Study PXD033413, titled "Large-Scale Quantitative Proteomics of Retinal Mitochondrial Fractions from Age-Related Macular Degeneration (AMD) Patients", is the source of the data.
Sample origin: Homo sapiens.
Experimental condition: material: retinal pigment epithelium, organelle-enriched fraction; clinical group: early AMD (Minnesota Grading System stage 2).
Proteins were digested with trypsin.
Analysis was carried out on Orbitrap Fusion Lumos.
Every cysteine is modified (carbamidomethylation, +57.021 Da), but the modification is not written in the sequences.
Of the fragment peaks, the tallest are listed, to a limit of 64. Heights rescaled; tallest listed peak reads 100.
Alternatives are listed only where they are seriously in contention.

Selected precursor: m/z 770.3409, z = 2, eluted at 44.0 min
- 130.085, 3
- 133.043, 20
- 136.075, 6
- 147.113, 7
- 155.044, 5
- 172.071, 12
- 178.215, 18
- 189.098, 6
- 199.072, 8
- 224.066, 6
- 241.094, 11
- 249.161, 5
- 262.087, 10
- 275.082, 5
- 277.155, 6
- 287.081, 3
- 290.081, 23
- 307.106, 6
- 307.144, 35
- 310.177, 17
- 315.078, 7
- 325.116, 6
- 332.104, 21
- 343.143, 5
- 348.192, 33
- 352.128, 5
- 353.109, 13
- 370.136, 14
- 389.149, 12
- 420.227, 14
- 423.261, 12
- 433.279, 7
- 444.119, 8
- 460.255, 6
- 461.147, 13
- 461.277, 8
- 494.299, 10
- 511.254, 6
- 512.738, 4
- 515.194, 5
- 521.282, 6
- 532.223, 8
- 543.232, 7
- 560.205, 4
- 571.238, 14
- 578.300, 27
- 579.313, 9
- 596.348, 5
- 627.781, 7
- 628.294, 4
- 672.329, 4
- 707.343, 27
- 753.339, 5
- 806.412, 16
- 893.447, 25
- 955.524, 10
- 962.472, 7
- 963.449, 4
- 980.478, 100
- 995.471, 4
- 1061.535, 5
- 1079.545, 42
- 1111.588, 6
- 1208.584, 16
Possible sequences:
1. GNCEVSSVEGTLCK [near certain, 99%]
PTMs: only the fixed ones | Precursor mass error: -2.1 ppm | Bonds covered: 12 of 13 | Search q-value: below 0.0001 | Measured neutral mass: 1538.667 Da | Order not shown by the fragments: G1-N2
Assigned peaks:
980.48: y9
1079.55: y10
307.14: y2
578.30: y5
707.34: y6
893.45: y8
290.08: CE internal
332.10: b3
133.04: immonium C(cam)
1208.58: y11
806.41: y7
420.23: y3
461.15: b4
172.07: b2
389.15: CEV internal
262.09: CE-CO internal
444.12: b4-NH3
315.08: b3-NH3
962.47: y9-H2O
147.11: y1
521.28: y4
1061.54: y10-H2O
155.04: b2-NH3
275.08: NC internal
963.45: y9-NH3
130.09: y1-NH3